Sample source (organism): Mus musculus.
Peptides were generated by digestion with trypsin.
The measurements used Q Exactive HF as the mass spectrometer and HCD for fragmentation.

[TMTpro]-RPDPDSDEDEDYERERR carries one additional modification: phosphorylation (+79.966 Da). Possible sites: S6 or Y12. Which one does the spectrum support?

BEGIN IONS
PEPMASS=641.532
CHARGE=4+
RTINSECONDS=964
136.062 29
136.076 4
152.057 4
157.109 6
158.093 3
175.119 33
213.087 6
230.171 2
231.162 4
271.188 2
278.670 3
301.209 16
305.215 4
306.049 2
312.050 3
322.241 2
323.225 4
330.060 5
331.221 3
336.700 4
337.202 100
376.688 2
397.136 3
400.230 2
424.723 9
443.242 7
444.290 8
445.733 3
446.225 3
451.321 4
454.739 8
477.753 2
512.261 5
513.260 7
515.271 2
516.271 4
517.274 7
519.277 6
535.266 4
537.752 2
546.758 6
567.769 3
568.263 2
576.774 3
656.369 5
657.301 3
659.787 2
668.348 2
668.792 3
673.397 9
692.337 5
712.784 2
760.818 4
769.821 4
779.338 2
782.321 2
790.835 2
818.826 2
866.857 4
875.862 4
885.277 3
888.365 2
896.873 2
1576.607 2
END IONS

Site assignment: S6 ([TMTpro]-RPDPDS[Phospho]DEDEDYERERR). Take y6++ at 454.739 and y8++ at 576.774: this evidence fits S6 and not Y12.

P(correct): 0.99
Peak assignments: b3++ 337.202, y1 175.119, b3 673.397, y6++ 454.739, b5++ 443.242, y1-H2O 157.109, int PD 213.087, b3-NH3 656.369, b7-H3PO4++ 535.266, Y immonium 136.076, b1++ 231.162, tag ion 305.215, y6-NH3++ 446.225, y6-H2O++ 445.733, b9-H3PO4++ 657.301, y8-H2O++ 567.769, y2 331.221, y8++ 576.774, y1-NH3 158.093, y8-NH3++ 568.263, b11-H3PO4++ 779.338, b6-H3PO4++ 477.753, y12-H3PO4++ 790.835, y14-H3PO4++ 896.873